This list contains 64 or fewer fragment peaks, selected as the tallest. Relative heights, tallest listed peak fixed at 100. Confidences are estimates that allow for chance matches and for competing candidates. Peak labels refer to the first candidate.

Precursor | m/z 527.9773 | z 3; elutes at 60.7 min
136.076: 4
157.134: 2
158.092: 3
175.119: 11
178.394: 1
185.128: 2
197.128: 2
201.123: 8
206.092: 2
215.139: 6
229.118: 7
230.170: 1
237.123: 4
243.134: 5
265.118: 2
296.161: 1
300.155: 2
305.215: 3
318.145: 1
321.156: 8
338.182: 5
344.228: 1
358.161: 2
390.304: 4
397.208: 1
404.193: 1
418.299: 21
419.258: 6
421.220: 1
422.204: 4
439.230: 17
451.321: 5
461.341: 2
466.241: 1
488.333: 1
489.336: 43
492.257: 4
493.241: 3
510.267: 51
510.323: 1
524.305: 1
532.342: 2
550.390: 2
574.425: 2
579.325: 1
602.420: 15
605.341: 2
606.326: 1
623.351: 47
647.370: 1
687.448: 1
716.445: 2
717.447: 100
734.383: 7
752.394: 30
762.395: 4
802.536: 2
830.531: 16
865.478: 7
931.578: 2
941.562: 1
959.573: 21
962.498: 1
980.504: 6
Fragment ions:
- y1 +R, 175.119
- y2 +Y, 338.182
- y3 +T, 439.230
- y4 +A, 510.267
- y5 +I, 623.351
- y6 +E, 752.394
- y7 +L, 865.478
- y8 +D, 980.504
- b1 +[TMTpro]-L, 418.299
- b2 +A, 489.336
- b3 +L, 602.420
- b4 +D, 717.447
- b5 +L, 830.531
- b6 +E, 959.573
- y1-NH3, 158.092
- y2-NH3, 321.156
- y3-H2O, 421.220
- y3-NH3, 422.204
- y4-H2O, 492.257
- y4-NH3, 493.241
- y5-H2O, 605.341
- y5-NH3, 606.326
- y6-H2O, 734.383
- y8-H2O, 962.498
- b6-H2O, 941.562
- a1, 390.304
- a2, 461.341
- a3, 574.425
- a5, 802.536
- a6, 931.578
- internal AL-CO, 157.134
- internal AL, 185.128
- internal LD-CO, 201.123
- internal LE-CO, 215.139
- internal LD, 229.118
- internal TY-CO, 237.123
- internal LE, 243.134
- internal TY, 265.118
- internal ALD, 300.155
- internal DLE, 358.161
- immonium Y, 136.076
- cleaved tag, 305.215
Likeliest peptide: [TMTpro]-LALDLEIATYR
Confidence: 0.50
Runners-up: [TMTpro]-LALDIEIATYR - 0.50
Mass alone cannot separate the I and L versions.

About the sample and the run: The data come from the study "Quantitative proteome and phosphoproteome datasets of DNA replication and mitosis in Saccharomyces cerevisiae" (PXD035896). Organism(s): Saccharomyces cerevisiae. Experimental condition: strain: W303; material: cells; genotype: wild type; medium: YEPD (yeast extract, peptone, glucose); method: TMT isobaric labelling. Proteins were cut into peptides with trypsin. For these spectra the fragmentation method was HCD.